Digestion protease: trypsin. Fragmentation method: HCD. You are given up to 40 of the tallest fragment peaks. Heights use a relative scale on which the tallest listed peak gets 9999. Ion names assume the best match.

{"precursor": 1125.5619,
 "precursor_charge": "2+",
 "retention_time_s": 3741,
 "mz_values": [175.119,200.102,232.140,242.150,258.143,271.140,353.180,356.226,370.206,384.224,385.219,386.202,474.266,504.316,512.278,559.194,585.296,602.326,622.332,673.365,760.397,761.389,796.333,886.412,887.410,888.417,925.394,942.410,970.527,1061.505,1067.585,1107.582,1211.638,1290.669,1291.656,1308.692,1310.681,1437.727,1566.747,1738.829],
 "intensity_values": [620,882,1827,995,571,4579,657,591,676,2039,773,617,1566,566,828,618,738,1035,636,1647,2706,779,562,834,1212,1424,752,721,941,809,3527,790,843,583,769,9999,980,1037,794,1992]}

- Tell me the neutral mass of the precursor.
  The expression (m/z − 1.00728) × 2 evaluates to 2249.109 Da.

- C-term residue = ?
  K, that is, lysine.

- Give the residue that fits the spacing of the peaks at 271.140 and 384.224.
  Peak-to-peak difference 113.084; matches leucine or isoleucine (L/I), residue mass 113.084.

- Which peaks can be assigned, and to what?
  474.266 (y4) | 602.326 (y5) | 673.365 (y6) | 760.397 (y7) | 970.527 (y9) | 1067.585 (y10) | 1211.638 (y12) | 1308.692 (y13) | 1437.727 (y14) | 1738.829 (y17) | 271.140 (b3) | 384.224 (b4) | 512.278 (b5) | 942.410 (b9) | 258.143 (y2-NH3) | 385.219 (y3-H2O) | 386.202 (y3-NH3) | 585.296 (y5-NH3) | 1107.582 (y11-NH3) | 1290.669 (y13-H2O) | 1291.656 (y13-NH3) | 796.333 (b8-NH3) | 925.394 (b9-NH3) | 356.226 (a4) | 200.102 (internal-AQ) | 242.150 (internal-QL) | 370.206 (internal-QLQ)

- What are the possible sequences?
    AAQLQGDEEPSGPPLSAQAQQK (strong, 90%)

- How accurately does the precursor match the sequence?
  The theoretical m/z is 1125.5535, which gives an error of +7.5 ppm.